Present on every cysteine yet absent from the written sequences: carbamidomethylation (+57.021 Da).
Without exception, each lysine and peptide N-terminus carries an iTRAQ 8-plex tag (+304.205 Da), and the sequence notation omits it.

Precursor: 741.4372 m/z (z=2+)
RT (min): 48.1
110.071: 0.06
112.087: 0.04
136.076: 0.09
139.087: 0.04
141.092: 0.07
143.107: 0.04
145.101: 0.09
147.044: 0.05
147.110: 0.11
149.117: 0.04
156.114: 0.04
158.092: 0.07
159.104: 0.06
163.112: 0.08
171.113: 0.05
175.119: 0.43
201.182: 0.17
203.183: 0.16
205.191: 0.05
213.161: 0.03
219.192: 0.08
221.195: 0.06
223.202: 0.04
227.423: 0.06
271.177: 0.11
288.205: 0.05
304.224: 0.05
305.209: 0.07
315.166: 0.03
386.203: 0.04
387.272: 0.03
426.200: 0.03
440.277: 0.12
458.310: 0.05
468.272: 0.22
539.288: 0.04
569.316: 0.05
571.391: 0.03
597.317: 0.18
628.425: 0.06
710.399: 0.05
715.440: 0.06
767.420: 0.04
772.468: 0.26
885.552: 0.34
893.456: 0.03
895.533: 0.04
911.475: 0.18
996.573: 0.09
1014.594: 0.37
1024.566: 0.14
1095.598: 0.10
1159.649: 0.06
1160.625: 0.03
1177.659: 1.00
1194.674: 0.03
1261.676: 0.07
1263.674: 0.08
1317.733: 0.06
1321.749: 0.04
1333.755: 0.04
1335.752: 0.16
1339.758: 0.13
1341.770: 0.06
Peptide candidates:
#1 YELGSGLAVLR: near certain
Mods: only the fixed ones; Molecular formula: C60[13C]7H112N17[15N]O19; Theoretical neutral mass: 1480.8556 Da; Error: +2.8 ppm; Bonds covered: 10 of 10; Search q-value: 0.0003; Neutral mass: 1480.860 Da; Stretches of unproven order: none
Assignments:
110.071: 0.06 <n/a>
112.087: 0.04 <R-NH3 immonium>
136.076: 0.09 <Y immonium>
139.087: 0.04 <n/a>
141.092: 0.07 <n/a>
143.107: 0.04 <n/a>
145.101: 0.09 <n/a>
147.044: 0.05 <n/a>
147.110: 0.11 <n/a>
149.117: 0.04 <n/a>
156.114: 0.04 <n/a>
158.092: 0.07 <y1-NH3>
159.104: 0.06 <n/a>
163.112: 0.08 <n/a>
171.113: 0.05 <internal LG>
175.119: 0.43 <y1>
201.182: 0.17 <n/a>
203.183: 0.16 <n/a>
205.191: 0.05 <n/a>
213.161: 0.03 <internal VL>
219.192: 0.08 <n/a>
221.195: 0.06 <n/a>
223.202: 0.04 <n/a>
227.423: 0.06 <n/a>
271.177: 0.11 <y2-NH3>
288.205: 0.05 <y2>
304.224: 0.05 <n/a>
305.209: 0.07 <n/a>
315.166: 0.03 <internal LGSG>
386.203: 0.04 <n/a>
387.272: 0.03 <y3>
426.200: 0.03 <n/a>
440.277: 0.12 <a1>
458.310: 0.05 <y4>
468.272: 0.22 <b1>
539.288: 0.04 <n/a>
569.316: 0.05 <a2>
571.391: 0.03 <y5>
597.317: 0.18 <b2>
628.425: 0.06 <y6>
710.399: 0.05 <b3>
715.440: 0.06 <y7>
767.420: 0.04 <b4>
772.468: 0.26 <y8>
885.552: 0.34 <y9>
893.456: 0.03 <b6-H2O>
895.533: 0.04 <n/a>
911.475: 0.18 <b6>
996.573: 0.09 <y10-H2O>
1014.594: 0.37 <y10>
1024.566: 0.14 <b7>
1095.598: 0.10 <b8>
1159.649: 0.06 <n/a>
1160.625: 0.03 <n/a>
1177.659: 1.00 <n/a>
1194.674: 0.03 <b9>
1261.676: 0.07 <n/a>
1263.674: 0.08 <n/a>
1317.733: 0.06 <n/a>
1321.749: 0.04 <n/a>
1333.755: 0.04 <n/a>
1335.752: 0.16 <n/a>
1339.758: 0.13 <n/a>
1341.770: 0.06 <n/a>

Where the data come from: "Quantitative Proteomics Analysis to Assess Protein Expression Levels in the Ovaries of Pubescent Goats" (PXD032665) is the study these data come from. Sample organism: Capra hircus. Conditions of this sample: strain: Anhui white goat; material: ovary; itraq mix: prepubertal and pubertal ovaries. The sample was digested using trypsin. Measurements were performed with Q Exactive HF as the instrument.